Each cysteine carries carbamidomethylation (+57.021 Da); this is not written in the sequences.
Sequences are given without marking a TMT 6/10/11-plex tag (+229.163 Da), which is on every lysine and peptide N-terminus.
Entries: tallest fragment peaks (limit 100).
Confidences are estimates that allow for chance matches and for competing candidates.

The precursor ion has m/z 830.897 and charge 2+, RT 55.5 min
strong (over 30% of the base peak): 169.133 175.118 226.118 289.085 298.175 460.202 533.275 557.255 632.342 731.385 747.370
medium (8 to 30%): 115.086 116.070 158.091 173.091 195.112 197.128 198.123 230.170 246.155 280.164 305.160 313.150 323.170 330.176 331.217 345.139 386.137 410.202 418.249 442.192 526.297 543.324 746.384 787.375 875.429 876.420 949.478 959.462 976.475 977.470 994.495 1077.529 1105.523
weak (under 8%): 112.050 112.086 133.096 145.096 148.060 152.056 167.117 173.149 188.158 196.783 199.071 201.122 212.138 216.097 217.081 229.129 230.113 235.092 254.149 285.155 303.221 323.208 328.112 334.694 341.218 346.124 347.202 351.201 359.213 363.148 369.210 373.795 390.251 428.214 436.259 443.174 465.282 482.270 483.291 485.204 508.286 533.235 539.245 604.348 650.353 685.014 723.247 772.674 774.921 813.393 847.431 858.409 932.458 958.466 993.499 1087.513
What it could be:
#1 TSDVNETQPPQSE | 99%
Modifications: only the fixed ones
Formula: C65[13C]4H110N17[15N]O29
Calculated monoisotopic mass: 1659.7791 Da
Share of listed intensity explained: 37%
Cleavages seen: 12 of 12
Stretches of unproven order: none
Fragment annotation:
- 148.060: y1
- 217.081: y2-H2O
- 230.170: intact tag
- 235.092: y2
- 303.221: a1
- 313.150: internal PQS
- 323.170: internal QPP
- 331.217: b1
- 345.139: y3-H2O
- 346.124: y3-NH3
- 363.148: y3
- 390.251: a2
- 410.202: internal PPQS
- 418.249: b2
- 442.192: y4-H2O
- 443.174: y4-NH3
- 460.202: y4
- 533.275: b3
- 539.245: y5-H2O
- 557.255: y5
- 604.348: a4
- 632.342: b4
- 746.384: b5
- 847.431: a6
- 858.409: b6-NH3
- 875.429: b6
- 958.466: b7-H2O
- 976.475: b7
- 1087.513: b8-NH3

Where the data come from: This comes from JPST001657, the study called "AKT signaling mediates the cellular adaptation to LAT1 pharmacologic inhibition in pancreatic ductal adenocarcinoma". Taxonomy: Homo sapiens. Experimental condition: strain: MIA PaCa-2; material: cells. Enzyme used for proteolysis: trypsin. Acquired on Q Exactive.